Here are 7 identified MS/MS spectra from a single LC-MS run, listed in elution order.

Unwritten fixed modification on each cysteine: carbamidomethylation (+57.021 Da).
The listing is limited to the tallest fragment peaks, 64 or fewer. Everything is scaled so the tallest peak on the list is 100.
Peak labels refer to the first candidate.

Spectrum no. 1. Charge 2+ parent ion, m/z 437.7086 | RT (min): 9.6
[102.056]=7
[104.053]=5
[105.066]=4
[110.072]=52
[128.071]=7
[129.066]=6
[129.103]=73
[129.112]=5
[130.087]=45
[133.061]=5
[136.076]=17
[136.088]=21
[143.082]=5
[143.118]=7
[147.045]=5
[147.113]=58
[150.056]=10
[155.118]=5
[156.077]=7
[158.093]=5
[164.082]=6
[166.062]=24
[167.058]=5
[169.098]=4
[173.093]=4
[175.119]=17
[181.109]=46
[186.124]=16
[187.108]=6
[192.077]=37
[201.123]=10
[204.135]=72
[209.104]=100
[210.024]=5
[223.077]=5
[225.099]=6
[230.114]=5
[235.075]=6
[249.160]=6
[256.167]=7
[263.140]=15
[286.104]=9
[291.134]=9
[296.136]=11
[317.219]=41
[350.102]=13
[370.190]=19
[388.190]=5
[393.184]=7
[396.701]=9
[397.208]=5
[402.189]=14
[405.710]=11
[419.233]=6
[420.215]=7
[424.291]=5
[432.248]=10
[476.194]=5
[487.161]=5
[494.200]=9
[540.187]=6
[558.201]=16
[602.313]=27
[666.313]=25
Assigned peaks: y1 +K (147.113) | y2 +G (204.135) | y3 +I (317.219) | y4 +D (432.248) | y6 +SM(ox) (666.313) | y7++ +H (402.189) | b2 +AH (209.104) | b3 +S (296.136) | b5 +M(ox)D (558.201) | y1-H2O (129.103) | y1-NH3 (130.087) | y2-H2O (186.124) | y2-NH3 (187.108) | y6-CH4SO (602.313) | y7-CH4SO++ (370.190) | y7-H2O++ (393.184) | b5-CH4SO (494.200) | b5-H2O (540.187) | a2 (181.109) | precursor-CH4SO++ (405.710) | internal HS (225.099) | internal SM(ox) (235.075) | internal SM(ox)D (350.102) | internal HSM(ox)D (487.161) | imm M (104.053) | imm H (110.072)
Match: AHSM(ox)DIGK
P(correct): 99%

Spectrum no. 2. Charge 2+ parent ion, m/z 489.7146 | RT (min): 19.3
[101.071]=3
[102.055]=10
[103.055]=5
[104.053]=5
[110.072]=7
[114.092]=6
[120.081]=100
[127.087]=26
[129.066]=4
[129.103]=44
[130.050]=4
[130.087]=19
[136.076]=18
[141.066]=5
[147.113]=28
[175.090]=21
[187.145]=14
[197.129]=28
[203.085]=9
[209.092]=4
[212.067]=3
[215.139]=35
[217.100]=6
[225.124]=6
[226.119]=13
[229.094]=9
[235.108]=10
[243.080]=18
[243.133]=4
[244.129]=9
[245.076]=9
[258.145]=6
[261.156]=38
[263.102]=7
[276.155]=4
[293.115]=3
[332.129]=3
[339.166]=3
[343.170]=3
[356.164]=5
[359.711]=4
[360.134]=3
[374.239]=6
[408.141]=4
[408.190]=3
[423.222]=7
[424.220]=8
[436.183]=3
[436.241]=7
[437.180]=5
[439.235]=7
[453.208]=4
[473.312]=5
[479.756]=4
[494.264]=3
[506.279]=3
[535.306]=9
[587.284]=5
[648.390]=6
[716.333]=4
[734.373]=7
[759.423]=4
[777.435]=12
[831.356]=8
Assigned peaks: y1 +K (147.113) | y2 +N (261.156) | y3 +Y (424.220) | y4 +Y (587.284) | y5 +E (716.333) | y6 +D (831.356) | b2 +FD (263.102) | y1-H2O (129.103) | y1-NH3 (130.087) | y2-NH3 (244.129) | a2 (235.108) | internal DEY (408.141) | imm E (102.055) | imm F (120.081) | imm Y (136.076)
Match: FDEYYNK
P(correct): 99%

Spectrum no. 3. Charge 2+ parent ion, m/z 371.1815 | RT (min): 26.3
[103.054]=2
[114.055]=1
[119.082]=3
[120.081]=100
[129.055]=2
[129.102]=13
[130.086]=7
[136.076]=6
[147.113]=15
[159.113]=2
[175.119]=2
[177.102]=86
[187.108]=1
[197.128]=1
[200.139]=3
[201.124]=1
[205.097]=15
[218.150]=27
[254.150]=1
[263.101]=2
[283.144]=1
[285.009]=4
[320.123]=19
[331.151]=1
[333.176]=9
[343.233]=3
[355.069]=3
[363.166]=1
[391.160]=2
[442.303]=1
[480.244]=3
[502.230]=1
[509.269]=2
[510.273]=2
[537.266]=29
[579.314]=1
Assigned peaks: y1 +K (147.113) | y2 +A (218.150) | y3 +D (333.176) | y4 +F (480.244) | y5 +G (537.266) | b2 +GF (205.097) | y1-H2O (129.102) | y1-NH3 (130.086) | y2-H2O (200.139) | y2-NH3 (201.124) | a2 (177.102) | internal FD (263.101) | internal GFD (320.123) | internal GFDA (391.160) | imm F (120.081)
Match: GFGFDAK
P(correct): 99%

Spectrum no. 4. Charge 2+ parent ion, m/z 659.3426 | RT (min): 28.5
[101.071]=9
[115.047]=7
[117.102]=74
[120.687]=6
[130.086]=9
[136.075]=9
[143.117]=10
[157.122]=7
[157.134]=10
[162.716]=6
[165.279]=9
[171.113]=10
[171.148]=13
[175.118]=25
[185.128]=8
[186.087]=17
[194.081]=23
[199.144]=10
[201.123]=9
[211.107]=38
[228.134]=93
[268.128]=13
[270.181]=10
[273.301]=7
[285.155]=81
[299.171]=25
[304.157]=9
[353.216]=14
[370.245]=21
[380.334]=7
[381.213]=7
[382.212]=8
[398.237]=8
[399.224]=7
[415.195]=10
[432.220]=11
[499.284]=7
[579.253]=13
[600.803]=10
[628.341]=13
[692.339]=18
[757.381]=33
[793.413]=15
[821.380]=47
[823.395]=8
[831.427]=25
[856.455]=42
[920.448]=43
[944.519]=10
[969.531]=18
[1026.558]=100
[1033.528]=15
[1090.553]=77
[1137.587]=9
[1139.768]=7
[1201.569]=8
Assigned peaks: y1 +R (175.118) | y2 +E (304.157) | y3 +Q (432.220) | y4 +M(ox) (579.253) | y5 +I (692.339) | y6 +E (821.380) | y7 +V (920.448) | y8 +L (1033.528) | y9 +G (1090.553) | b2 +VQ (228.134) | b3 +G (285.155) | b4 +L (398.237) | y3-NH3 (415.195) | y5-CH4SO (628.341) | y6-CH4SO (757.381) | y7-CH4SO (856.455) | y8-CH4SO (969.531) | y9-CH4SO (1026.558) | y10-H2O++ (600.803) | b2-NH3 (211.107) | b3-NH3 (268.128) | b4-NH3 (381.213) | a4 (370.245) | internal GL-CO (143.117) | internal GL (171.113) | internal QG (186.087) | internal GLV (270.181) | internal QGL (299.171) | internal GLVE (399.224) | imm Q (101.071)
Match: VQGLVEIM(ox)QER
P(correct): 99%

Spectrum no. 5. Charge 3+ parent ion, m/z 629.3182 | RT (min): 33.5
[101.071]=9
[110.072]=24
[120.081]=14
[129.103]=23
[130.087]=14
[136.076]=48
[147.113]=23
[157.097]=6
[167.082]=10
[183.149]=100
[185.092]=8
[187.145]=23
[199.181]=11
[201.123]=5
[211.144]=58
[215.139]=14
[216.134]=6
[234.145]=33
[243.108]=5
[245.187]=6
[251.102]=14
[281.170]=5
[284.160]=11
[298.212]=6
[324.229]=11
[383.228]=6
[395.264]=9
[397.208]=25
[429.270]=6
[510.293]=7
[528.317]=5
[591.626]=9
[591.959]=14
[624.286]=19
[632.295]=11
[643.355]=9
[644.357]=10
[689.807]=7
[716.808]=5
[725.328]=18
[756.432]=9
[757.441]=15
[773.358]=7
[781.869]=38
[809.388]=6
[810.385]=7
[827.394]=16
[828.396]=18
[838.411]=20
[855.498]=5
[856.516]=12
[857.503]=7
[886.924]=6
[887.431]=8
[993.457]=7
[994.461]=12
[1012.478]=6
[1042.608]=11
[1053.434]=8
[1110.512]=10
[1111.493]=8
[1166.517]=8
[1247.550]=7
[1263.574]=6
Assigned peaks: y1 +K (147.113) | y2 +S (234.145) | y3 +Y (397.208) | y4 +I (510.293) | y9 (1110.512) | y10++ +H (624.286) | y11++ +M (689.807) | y12++ +A (725.328) | y13++ +I (781.869) | y14++ +I (838.411) | y15+++ +P (591.626) | b2 +LP (211.144) | b3 +I (324.229) | y1-H2O (129.103) | y1-NH3 (130.087) | y2-H2O (216.134) | y12-NH3++ (716.808) | y13-NH3++ (773.358) | a2 (183.149) | internal NQ (243.108) | internal YS (251.102) | internal IIA (298.212) | internal PIIA (395.264) | imm Q (101.071) | imm H (110.072) | imm Y (136.076) | y15+++ M+1 (591.959)
Match: LPIIAMHNQNDEIYSK
P(correct): 99%

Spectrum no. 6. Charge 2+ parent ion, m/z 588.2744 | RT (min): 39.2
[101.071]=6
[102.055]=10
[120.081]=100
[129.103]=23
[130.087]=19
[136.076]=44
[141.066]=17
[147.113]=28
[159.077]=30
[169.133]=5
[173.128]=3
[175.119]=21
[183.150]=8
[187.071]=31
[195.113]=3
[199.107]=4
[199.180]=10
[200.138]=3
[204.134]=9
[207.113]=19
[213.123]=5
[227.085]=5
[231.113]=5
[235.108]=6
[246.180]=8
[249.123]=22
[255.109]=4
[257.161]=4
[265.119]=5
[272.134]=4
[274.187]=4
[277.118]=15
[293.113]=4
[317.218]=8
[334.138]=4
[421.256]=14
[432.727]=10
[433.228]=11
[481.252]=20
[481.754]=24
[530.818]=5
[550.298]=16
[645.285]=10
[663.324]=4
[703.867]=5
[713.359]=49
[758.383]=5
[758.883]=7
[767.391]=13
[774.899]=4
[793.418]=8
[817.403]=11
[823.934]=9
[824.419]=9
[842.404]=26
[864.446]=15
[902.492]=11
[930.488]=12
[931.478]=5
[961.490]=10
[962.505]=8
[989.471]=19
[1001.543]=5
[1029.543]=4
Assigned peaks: y1 +R (175.119) | y2 +V (274.187) | y3 +F (421.256) | y4 +E (550.298) | y5 +Y (713.359) | y6 +E (842.404) | y7 +F (989.471) | b2 +GE (187.071) | b3 +F (334.138) | y2-NH3 (257.161) | a2 (159.077) | internal EF-CO (249.123) | internal EY-CO (265.119) | internal EF (277.118) | internal EY (293.113) | imm E (102.055) | imm F (120.081) | imm Y (136.076)
Match: GEFEYEFVR
P(correct): 99%

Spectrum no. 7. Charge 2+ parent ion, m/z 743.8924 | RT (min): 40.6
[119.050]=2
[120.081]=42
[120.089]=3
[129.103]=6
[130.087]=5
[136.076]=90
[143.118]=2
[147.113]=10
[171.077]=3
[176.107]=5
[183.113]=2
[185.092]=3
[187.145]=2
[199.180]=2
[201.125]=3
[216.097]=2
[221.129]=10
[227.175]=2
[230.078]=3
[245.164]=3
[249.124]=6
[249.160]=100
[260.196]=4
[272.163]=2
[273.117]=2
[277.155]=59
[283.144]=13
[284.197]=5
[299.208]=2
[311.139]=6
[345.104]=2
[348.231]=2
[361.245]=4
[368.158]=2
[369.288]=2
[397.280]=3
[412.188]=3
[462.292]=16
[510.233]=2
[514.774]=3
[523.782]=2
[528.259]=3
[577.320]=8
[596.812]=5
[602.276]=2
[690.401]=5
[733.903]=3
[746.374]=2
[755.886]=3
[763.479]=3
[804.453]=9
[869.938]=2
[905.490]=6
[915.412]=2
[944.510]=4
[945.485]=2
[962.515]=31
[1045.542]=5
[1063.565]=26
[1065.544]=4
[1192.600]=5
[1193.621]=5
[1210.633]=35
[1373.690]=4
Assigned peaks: y1 +K (147.113) | y2 +I (260.196) | y3 +T (361.245) | y4 +T (462.292) | y5 +D (577.320) | y6 +L (690.401) | y7 +N (804.453) | y8 +T (905.490) | y9 +G (962.515) | y10 +T (1063.565) | y11 +F (1210.633) | y12 +Y (1373.690) | b2 +IY (277.155) | y1-H2O (129.103) | y1-NH3 (130.087) | y9-H2O (944.510) | y9-NH3 (945.485) | y10-H2O (1045.542) | y11-H2O++ (596.812) | a2 (249.160) | internal TN (216.097) | internal FT-CO (221.129) | internal FT (249.124) | internal GTN (273.117) | internal YF-CO (283.144) | internal YF (311.139) | internal YFT (412.188) | imm F (120.081) | imm Y (136.076)
Match: IYFTGTNLDTTIK
P(correct): 99%

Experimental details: Digestion was done with trypsin. Acquisition details: instrument Q Exactive HF, fragmentation HCD.